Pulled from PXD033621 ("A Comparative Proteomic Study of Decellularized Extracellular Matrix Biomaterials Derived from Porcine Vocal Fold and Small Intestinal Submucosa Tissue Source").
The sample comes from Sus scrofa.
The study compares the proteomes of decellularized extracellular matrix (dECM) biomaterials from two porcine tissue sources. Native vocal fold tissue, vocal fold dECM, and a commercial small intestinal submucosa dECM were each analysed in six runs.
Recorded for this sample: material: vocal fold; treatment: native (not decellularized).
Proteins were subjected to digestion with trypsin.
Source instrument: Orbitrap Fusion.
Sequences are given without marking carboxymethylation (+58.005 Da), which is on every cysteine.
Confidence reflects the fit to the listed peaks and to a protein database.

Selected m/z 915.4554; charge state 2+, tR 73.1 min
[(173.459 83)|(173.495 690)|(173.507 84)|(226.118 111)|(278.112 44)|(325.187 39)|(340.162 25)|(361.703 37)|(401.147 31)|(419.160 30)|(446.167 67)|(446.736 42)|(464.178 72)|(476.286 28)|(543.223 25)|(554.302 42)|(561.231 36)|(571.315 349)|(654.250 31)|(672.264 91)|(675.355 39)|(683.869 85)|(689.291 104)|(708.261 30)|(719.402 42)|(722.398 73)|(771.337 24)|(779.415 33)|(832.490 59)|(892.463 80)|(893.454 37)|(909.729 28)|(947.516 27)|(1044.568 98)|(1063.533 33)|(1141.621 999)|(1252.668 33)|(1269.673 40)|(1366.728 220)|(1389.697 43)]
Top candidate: EGYNPQPPDLSGVTLSR
Match confidence: 99%
Modified residues: none | Precursor error: +0.4 ppm | Explained intensity: 63% | Neutral mass: 1828.896 Da
Matched peaks: 226.118 is int. PQ, 278.112 is int. YN, 340.162 is int. NPQ, 446.167 is b4-H2O, 464.178 is b4, 476.286 is y4, 543.223 is b5-H2O, 561.231 is b5, 571.315 is y11(2+), 672.264 is b6-NH3, 675.355 is y13-NH3(2+), 683.869 is y13(2+), 689.291 is b6, 719.402 is y7, 832.490 is y8, 947.516 is y9, 1044.568 is y10, 1141.621 is y11, 1269.673 is y12, 1366.728 is y13